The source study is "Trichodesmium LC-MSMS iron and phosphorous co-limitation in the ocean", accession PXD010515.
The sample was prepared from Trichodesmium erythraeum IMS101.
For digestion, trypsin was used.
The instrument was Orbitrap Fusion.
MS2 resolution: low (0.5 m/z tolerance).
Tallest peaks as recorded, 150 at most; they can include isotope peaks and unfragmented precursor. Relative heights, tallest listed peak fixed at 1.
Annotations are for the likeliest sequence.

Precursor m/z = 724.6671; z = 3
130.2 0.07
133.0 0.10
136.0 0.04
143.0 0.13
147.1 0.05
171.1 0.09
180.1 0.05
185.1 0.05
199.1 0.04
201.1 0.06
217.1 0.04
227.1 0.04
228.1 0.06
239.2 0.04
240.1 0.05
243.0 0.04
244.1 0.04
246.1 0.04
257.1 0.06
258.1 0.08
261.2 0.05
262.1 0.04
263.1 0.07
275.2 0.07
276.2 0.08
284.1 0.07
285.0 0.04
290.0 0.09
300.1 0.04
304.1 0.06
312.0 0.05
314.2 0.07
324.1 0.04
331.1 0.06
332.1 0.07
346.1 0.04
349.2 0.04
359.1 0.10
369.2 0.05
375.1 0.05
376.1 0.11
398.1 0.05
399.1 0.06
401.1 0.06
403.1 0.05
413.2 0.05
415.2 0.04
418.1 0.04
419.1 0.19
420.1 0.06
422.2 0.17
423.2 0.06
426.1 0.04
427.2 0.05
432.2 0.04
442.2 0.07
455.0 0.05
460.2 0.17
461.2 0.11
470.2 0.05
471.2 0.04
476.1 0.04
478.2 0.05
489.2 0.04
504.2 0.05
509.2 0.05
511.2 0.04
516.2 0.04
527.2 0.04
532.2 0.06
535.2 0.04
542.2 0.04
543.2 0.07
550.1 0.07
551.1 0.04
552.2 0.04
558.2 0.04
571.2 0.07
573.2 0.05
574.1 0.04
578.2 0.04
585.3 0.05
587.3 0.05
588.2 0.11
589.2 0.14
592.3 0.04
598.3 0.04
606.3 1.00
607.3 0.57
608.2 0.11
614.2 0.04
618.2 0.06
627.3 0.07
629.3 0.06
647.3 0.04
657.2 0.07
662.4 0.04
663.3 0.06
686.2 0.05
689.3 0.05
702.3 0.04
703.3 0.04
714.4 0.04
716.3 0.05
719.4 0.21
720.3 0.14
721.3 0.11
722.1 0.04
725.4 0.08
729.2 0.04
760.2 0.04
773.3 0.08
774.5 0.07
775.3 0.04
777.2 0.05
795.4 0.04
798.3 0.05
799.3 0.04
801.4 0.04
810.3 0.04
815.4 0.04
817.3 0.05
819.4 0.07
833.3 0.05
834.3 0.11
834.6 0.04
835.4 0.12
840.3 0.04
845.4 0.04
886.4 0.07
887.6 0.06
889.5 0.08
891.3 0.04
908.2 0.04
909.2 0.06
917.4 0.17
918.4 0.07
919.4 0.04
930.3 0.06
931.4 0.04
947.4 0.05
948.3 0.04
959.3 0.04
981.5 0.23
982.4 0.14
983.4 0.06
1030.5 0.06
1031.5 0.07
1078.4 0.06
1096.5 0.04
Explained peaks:
y1 +K 147.1
y2 +Q 275.2
y3 +F 422.2
y4 +S 509.2
y5 +P 606.3
y6 +I 719.4
y7 +D 834.3
y8 +M[+15.9949] 981.5
b2 +GL 171.1
b3 +C[+57.0215] 331.1
b4 +E 460.2
b5 +E 589.2
b7 +ML 833.3
b8 +N 947.4
b9 +M 1078.4
a2 143.0
y3+i 423.2
y8+i 982.4
Assignment: GLC[+57.0215]EEMLNMLM[+15.9949]DIPSFQK - 95%
Calculated monoisotopic mass: 2170.9771 Da
Mass error: +1.1 ppm
Intensity explained: 26%
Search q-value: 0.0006
From protein: UspA (Tery_4503, Q10W85)
Residues: 13-30
Species: Trichodesmium erythraeum
Order not shown by the fragments: G1-L2, M6-L7